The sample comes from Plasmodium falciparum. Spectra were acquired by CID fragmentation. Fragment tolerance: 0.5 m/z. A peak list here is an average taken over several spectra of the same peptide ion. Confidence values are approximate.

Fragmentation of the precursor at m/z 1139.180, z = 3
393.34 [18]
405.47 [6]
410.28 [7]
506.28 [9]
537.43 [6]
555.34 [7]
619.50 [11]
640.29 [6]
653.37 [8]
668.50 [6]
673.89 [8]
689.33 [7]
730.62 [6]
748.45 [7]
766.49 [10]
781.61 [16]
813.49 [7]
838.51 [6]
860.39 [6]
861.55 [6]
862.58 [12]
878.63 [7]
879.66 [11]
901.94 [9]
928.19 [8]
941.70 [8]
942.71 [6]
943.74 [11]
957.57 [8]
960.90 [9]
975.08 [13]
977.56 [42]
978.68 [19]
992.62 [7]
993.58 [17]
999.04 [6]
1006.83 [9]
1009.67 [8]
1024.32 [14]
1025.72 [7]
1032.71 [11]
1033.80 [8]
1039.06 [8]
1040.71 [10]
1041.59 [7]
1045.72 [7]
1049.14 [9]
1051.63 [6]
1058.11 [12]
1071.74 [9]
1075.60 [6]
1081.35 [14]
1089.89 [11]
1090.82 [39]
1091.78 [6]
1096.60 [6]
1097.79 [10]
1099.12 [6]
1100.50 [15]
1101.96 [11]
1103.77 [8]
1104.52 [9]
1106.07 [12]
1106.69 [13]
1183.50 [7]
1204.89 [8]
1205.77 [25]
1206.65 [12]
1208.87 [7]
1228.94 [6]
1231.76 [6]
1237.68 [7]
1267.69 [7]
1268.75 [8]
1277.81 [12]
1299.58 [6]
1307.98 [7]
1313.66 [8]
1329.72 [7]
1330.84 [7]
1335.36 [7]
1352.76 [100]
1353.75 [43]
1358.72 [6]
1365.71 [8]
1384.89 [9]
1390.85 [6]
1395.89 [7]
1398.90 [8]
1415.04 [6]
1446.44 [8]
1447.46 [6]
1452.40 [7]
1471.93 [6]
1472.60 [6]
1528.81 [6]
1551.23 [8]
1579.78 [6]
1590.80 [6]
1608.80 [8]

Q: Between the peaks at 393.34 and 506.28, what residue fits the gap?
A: The gap equals 112.94 and corresponds to leucine or isoleucine (L/I), which has a residue mass of 113.08.

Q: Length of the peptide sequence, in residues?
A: A total of 28 residues.

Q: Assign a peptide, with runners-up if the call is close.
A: S[+79.9663]IEKDILNNEEQDNNNIFDIDNELIDMK [99%]

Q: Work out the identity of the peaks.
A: {"y3": 393.34, "y4": 506.28, "y5": 619.50, "y7": 862.58, "y8": 977.56, "y10": 1205.77, "y11": 1352.76, "b3": 410.28, "b5": 653.37, "b6": 766.49, "b7": 879.66, "b8": 993.58, "b11": 1365.71, "b13": 1608.80, "b17²⁺": 1032.71, "b18²⁺": 1106.07, "b21²⁺": 1277.81, "y6-H2O": 730.62, "b5-H3PO4": 555.34, "b6-H3PO4": 668.50, "b7-H3PO4": 781.61, "b9-H3PO4": 1009.67, "b11-H3PO4": 1267.69, "b12-H3PO4": 1395.89, "b13-H2O": 1590.80, "b21-H3PO4²⁺": 1228.94, "b21-H2O²⁺": 1268.75, "y18²⁺ or y9": 1090.82, "y8 isotope": 978.68, "y10 isotope": 1206.65, "y11 isotope": 1353.75}

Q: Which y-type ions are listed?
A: y3, y4, y5, y7, y8, y10 and y11.

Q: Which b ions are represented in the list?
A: b3, b5, b6, b7, b8, b11, b13, b17, b18 and b21.

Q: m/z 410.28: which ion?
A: m/z 410.28 is assigned as b3, that is, the first 3 residues (SIE), charge 1+.